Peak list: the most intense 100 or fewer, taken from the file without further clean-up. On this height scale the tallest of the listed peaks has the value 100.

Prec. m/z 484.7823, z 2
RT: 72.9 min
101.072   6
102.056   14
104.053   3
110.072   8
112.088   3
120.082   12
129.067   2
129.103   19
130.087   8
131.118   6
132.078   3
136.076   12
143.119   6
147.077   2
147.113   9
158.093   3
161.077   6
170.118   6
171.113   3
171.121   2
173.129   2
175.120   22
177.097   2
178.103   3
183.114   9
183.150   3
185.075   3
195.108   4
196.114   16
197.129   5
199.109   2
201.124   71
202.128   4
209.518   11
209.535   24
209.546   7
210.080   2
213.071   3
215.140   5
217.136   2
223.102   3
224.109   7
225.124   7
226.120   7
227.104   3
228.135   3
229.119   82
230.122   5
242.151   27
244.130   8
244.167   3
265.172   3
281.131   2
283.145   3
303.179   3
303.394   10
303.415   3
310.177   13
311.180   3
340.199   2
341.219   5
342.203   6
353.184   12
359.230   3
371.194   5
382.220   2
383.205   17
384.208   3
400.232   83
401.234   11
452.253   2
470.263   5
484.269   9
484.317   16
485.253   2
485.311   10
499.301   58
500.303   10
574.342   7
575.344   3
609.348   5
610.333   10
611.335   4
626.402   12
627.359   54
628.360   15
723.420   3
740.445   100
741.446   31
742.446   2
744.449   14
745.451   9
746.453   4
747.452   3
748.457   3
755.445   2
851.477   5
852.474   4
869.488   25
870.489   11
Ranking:
* VELQVPQR (secure, 99%)
Calculated monoisotopic mass: 967.5451 Da
Mass error: +5.1 ppm
Explained intensity: 66%
Bond coverage: 7 of 7
Protein: Tudor and KH domain-containing protein homolog (papi, Q9VQ91)
Protein positions: 139-146
Species: Drosophila melanogaster
Order taken from the database: none
Peak identities: 101.072: immonium Q | 102.056: immonium E | 112.088: immonium R-NH3 | 158.093: y1-NH3 | 175.120: y1 | 197.129: VP internal | 201.124: a2 | 202.128: a2 isotope | 226.120: PQ internal | 228.135: QV internal | 229.119: b2 | 230.122: b2 isotope | 242.151: LQ internal | 303.179: y2 | 341.219: LQV internal | 342.203: b3 | 353.184: ELQ-H2O internal | 371.194: ELQ internal | 382.220: y3-H2O | 383.205: y3-NH3 | 384.208: y3-NH3 isotope | 400.232: y3 | 401.234: y3 isotope | 452.253: b4-H2O | 470.263: b4 | 499.301: y4 | 500.303: y4 isotope | 610.333: y5-NH3 | 611.335: y5-NH3 isotope | 627.359: y5 | 628.360: y5 isotope | 723.420: y6-NH3 | 740.445: y6 | 741.446: y6 isotope | 742.446: y6 2nd isotope | 851.477: y7-H2O | 852.474: y7-H2O isotope | 869.488: y7 | 870.489: y7 isotope

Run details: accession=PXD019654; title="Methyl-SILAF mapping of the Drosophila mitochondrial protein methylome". Species of origin: Drosophila melanogaster. The protease used was trypsin. The fragmentation method was HCD.